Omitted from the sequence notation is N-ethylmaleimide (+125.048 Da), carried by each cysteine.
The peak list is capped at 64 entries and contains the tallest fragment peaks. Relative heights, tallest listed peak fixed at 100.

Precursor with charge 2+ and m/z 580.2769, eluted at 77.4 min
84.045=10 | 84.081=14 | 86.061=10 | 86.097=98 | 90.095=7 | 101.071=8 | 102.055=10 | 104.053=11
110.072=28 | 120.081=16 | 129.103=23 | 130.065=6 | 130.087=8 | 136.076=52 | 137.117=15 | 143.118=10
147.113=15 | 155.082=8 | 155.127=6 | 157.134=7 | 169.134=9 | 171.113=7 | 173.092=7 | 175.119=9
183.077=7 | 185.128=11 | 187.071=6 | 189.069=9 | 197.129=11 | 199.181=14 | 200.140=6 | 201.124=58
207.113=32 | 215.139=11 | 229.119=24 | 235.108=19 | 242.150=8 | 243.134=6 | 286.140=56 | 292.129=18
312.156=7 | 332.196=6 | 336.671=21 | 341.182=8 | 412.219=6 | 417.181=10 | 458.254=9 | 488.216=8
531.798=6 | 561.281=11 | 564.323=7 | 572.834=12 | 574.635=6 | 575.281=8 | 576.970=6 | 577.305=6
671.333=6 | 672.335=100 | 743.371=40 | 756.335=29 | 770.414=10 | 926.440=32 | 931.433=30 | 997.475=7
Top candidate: DLGMAPGGEFR[Label:13C(6)15N(4)] (prob. 99%)
PTMs: a heavy SILAC label on R11
Calculated monoisotopic mass: 1158.5367 Da
Intensity explained: 51%
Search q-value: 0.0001
Species: Drosophila melanogaster
Measured neutral mass: 1158.539 Da
Stretches of unproven order: D1-L2, G7-E9
Assignments: 84.045 is imm(E-H2O); 86.097 is imm(L/I); 102.055 is imm(E); 104.053 is imm(M); 120.081 is imm(F); 143.118 is int LG-CO; 155.082 is int PG; 171.113 is int LG; 185.128 is y1; 187.071 is int GE; 189.069 is int GM; 201.124 is a2; 229.119 is b2; 286.140 is b3; 332.196 is y2; 336.671 is y6++; 417.181 is b4; 488.216 is b5; 575.281 is y5; 672.335 is y6; 743.371 is y7; 931.433 is y9

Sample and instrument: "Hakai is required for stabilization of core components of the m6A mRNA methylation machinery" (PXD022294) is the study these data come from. The sample comes from Drosophila melanogaster. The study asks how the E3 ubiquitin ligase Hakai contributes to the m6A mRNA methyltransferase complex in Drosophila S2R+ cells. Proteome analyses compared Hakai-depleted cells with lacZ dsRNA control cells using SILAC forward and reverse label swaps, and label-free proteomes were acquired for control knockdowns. Recorded for this sample: strain: S2R+; material: cells; silac mix: Hakai knockdown (heavy) vs lacZ control knockdown (light), forward. Peptides were generated by digestion with trypsin. MS2 spectra: HCD, acquired on Q Exactive Plus.